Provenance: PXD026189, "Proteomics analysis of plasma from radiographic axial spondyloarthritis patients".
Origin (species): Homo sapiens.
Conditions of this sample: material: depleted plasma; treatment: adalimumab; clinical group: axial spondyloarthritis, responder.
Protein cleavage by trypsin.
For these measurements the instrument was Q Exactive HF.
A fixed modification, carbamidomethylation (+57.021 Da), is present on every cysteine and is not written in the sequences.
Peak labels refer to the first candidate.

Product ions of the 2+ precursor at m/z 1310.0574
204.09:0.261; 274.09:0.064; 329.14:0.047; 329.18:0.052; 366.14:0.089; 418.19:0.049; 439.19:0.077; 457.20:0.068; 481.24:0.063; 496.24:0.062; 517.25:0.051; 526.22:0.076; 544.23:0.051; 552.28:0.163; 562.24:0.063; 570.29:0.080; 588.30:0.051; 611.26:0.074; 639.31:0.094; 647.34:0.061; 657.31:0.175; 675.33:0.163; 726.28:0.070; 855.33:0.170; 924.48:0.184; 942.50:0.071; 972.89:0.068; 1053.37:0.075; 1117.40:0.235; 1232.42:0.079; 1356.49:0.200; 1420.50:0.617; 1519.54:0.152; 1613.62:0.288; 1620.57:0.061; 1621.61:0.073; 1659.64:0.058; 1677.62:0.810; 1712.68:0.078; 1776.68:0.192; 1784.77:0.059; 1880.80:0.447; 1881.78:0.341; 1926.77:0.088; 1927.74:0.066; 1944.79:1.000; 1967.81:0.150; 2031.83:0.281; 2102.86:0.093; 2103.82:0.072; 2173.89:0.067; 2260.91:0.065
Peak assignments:
mz,ion
496.24,y4
611.26,y5
726.28,y6
855.33,y7
1117.40,y9
1232.42,y10
1420.50,y12
1519.54,y13
1677.62,y15
1776.68,y16
1944.79,y18
972.89,y18 2+
2031.83,y19
2102.86,y20
2173.89,y21
2260.91,y22
517.25,b6
588.30,b7
675.33,b8
942.50,b11
1356.49,y12-CH4SO
1613.62,y15-CH4SO
1659.64,y15-H2O
1926.77,y18-H2O
1927.74,y18-NH3
1967.81,y19-CH4SO
570.29,b7-H2O
657.31,b8-H2O
924.48,b11-H2O
647.34,a8
329.18,int(AVGT)
Best match: GISTSAASPAVGTVGMDM[+15.9949]DEDDDFSK
Probability: 99%
Elemental formula: C106H167N27O46S2
Monoisotopic mass: 2618.1000 Da
Mass error: +0.1 ppm
Bond coverage: 15 of 25
Species: Homo sapiens
Measured neutral mass: 2618.100 Da
Order taken from the database: G1-T4, P9-A10, G12-T13, G15-M16, M18-D19, D23-K26